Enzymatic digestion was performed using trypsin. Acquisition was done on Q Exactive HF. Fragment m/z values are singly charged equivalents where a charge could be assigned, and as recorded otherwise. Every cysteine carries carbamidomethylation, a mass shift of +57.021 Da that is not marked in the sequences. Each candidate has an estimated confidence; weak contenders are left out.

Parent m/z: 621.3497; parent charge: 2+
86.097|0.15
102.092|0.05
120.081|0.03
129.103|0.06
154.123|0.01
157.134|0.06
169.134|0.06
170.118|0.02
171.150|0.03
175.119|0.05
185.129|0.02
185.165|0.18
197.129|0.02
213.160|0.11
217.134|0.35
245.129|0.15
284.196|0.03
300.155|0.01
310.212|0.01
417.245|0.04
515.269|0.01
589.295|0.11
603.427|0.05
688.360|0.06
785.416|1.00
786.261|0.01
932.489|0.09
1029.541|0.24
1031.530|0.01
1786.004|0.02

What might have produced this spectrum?
VLPFPVGDIER (firm)

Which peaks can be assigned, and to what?
m/z 86.097: immonium L/I
m/z 120.081: immonium F
m/z 169.134: int(PV-28)
m/z 175.119: y1
m/z 185.165: a2
m/z 197.129: int(PV)
m/z 213.160: b2
m/z 217.134: int(PF-28)
m/z 245.129: int(PF)
m/z 310.212: b3
m/z 417.245: y3
m/z 515.269: y9^2+
m/z 589.295: y5
m/z 688.360: y6
m/z 785.416: y7
m/z 932.489: y8
m/z 1029.541: y9

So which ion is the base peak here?
Peak m/z 785.416 -> y7: the last 7 residues (PVGDIER), charge 1+.

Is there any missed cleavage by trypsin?
Missed cleavages: none.